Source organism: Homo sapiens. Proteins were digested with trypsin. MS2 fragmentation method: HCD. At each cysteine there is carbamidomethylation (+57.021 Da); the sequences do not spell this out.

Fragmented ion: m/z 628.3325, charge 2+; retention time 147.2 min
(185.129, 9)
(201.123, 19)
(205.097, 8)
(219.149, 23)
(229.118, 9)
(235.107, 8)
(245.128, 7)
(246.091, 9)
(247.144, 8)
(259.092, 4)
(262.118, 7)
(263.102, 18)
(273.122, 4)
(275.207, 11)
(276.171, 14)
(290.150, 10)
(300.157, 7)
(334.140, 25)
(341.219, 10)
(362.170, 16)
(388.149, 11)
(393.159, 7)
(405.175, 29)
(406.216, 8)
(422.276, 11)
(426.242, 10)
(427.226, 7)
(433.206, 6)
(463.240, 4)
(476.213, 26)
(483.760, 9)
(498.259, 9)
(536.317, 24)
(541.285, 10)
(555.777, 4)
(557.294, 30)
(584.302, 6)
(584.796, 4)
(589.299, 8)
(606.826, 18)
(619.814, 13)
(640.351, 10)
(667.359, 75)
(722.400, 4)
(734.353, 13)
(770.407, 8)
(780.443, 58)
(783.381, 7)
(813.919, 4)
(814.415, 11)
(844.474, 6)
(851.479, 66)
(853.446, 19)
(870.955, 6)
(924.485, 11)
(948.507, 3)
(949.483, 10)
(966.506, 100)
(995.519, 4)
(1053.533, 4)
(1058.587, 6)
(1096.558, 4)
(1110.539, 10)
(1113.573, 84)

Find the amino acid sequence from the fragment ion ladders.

A precursor at m/z 628.3325 with charge 2+ means a neutral mass of 1254.650 Da.

We read the y series from the C-terminus, starting from water plus a proton (19.018):
y2 275.207: +256.189 = tentatively K + K
y3 422.276: +147.069 = F
y4 536.317: +114.041 = N
y5 667.359: +131.042 = M
y6 780.443: +113.084 = L/I
y7 851.479: +71.036 = A
y8 966.506: +115.027 = D
y9 1113.573: +147.067 = F
Last y ion to MH+: 142.08 = tentatively A + A

b series, reading in from the N-terminus, initial value a proton (1.007):
b? 290.150: +289.143 = a stretch that the mass alone does not identify
b? 405.175: +115.025 = D
b? 476.213: +71.038 = A
b? 589.299: +113.086 = L/I

These steps get as far as (142.08 Da)FDALMNF(256.189 Da), leaving the gaps open. L = Leu or Ile.

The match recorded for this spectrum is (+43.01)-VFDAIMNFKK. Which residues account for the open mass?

(+43.01)-V weighs 142.074, for the gap of 142.08.
KK weighs 256.190, for the gap of 256.189.
Total: 1254.643 Da calculated, 1254.650 Da from the precursor.

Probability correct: 99%
Annotated peaks: y2 = 275.207; y3 = 422.276; y4 = 536.317; y5 = 667.359; y6 = 780.443; y7 = 851.479; y7^2 = 426.242; y8 = 966.506; y8^2 = 483.760; y9 = 1113.573; y9^2 = 557.294; b2 = 290.150; b3 = 405.175; b4 = 476.213; b5 = 589.299; y8-NH3 = 949.483; p-NH3^2 = 619.814; AI internal = 185.129; FD-CO internal = 235.107; MN internal = 246.091; NF internal = 262.118; FD internal = 263.102; FK internal = 276.171; DAI internal = 300.157; FDA internal = 334.140; MNF internal = 393.159